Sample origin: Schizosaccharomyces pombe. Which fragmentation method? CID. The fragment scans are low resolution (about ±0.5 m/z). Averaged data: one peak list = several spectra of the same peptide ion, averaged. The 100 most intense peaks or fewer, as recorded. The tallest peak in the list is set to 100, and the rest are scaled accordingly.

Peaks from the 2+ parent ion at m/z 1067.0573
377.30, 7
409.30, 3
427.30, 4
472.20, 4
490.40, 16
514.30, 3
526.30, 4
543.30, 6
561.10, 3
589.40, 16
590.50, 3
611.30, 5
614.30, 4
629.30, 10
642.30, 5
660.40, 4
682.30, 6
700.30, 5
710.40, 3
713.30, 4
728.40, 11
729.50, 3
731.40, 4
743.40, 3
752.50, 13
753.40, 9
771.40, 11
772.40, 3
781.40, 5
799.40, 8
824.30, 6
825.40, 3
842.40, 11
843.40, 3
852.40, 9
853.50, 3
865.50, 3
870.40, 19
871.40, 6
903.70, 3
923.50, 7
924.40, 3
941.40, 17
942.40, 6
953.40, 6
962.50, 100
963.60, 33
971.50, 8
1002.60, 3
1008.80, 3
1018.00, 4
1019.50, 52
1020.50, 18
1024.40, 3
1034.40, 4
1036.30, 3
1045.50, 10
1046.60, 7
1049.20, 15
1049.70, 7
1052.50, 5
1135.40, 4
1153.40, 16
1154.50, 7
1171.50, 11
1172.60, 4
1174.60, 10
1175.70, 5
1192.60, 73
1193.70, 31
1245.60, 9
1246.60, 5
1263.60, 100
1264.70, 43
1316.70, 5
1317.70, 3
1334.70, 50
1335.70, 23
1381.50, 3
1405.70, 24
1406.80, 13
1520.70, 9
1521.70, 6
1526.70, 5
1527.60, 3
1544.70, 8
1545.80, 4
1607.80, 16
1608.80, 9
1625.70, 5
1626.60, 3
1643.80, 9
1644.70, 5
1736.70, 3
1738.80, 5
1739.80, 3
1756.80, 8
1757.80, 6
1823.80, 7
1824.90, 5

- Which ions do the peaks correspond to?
  1263.60: y11; 962.50: y8; 1192.60: y10; 1334.70: y12; 1264.70: y11 13C; 963.60: y8 13C; 1193.70: y10 13C; 1405.70: y13; 1335.70: y12 13C; 870.40: b9; 941.40: b10; 1607.80: y15; 1153.40: b12-H2O; 490.40: y4; 589.40: y5; 752.50: y6; 1406.80: y13 13C; 728.40: b7; 1171.50: b12; 771.40: a8; 842.40: a9; 1174.60: y10-H2O; 1045.50: y9-H2O; 1520.70: y14; 1608.80: y15 13C; 1245.60: y11-H2O; 1643.80: b16; 852.40: b9-H2O; 799.40: b8; 1756.80: b17; 1544.70: b15; 377.30: y3; 923.50: b10-H2O; 1823.80: y17; 1154.50: b12-H2O 13C; 1757.80: b17 13C; 1521.70: y14 13C; 871.40: b9 13C; 942.40: b10 13C; 1052.50: b11-H2O; 1644.70: b16 13C; 1625.70: b16-H2O; 700.30: a7; 781.40: b8-H2O; 1824.90: y17 13C; 1738.80: b17-H2O; 1526.70: b15-H2O; 1316.70: y12-H2O; 1172.60: b12 13C; 472.20: y4-H2O; 1545.80: b15 13C; 526.30: b5; 590.50: y5 13C; 853.50: b9-H2O 13C; 1739.80: b17-H2O 13C; 1626.60: b16-H2O 13C; 710.40: b7-H2O; 729.50: b7 13C; 924.40: b10-H2O 13C; 1527.60: b15-H2O 13C; 865.50: y7

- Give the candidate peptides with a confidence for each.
  VPISESDAAAETPLYVITTR 99%